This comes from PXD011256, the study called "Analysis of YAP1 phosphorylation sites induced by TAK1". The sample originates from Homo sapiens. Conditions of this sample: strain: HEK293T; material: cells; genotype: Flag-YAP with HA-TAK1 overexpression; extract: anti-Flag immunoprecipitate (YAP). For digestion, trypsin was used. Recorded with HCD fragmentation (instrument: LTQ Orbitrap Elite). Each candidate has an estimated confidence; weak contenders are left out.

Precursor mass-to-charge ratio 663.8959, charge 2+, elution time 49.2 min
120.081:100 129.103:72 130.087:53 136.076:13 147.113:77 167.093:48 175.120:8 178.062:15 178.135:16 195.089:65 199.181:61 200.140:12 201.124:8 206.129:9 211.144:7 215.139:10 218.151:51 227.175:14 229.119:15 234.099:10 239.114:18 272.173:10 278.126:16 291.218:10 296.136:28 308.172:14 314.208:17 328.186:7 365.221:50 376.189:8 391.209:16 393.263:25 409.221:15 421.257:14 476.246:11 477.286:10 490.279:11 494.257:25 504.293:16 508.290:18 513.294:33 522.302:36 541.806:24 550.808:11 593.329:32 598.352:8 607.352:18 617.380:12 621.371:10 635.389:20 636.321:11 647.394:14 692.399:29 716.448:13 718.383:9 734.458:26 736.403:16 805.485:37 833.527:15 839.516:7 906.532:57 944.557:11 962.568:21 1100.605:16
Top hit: LLGHTLVVEFAK
Confidence: 99%
Alternatives: nothing close
Modified residues: none | Monoisotopic mass: 1325.7707 Da | Error: +4.9 ppm | Explained intensity: 85% | Cleavages seen: 10 of 11 | Taxon: Homo sapiens | Observed mass: 1325.777 Da | Residues whose order the peaks leave open: G3-H4
Fragment ions: {"120.081": "immonium F", "129.103": "y1-H2O", "130.087": "y1-NH3", "147.113": "y1", "167.093": "internal GH-CO", "195.089": "internal GH", "199.181": "a2", "200.140": "y2-H2O", "201.124": "y2-NH3", "215.139": "internal TL", "218.151": "y2", "227.175": "b2", "229.119": "internal VE", "239.114": "internal HT", "278.126": "internal GHT-H2O", "296.136": "internal GHT", "308.172": "internal LGH", "314.208": "internal TLV", "328.186": "internal VVE", "365.221": "y3", "376.189": "internal VEF", "393.263": "a4", "409.221": "internal LGHT", "421.257": "b4", "494.257": "y4", "504.293": "b5-H2O", "513.294": "y9-H2O^2", "522.302": "b5", "541.806": "y10-H2O^2", "550.808": "y10^2", "593.329": "y5", "598.352": "y11-H2O^2", "607.352": "y11^2", "617.380": "b6-H2O", "635.389": "b6", "692.399": "y6", "716.448": "b7-H2O", "734.458": "b7", "805.485": "y7", "833.527": "b8", "906.532": "y8", "944.557": "b9-H2O", "962.568": "b9", "1100.605": "y10"}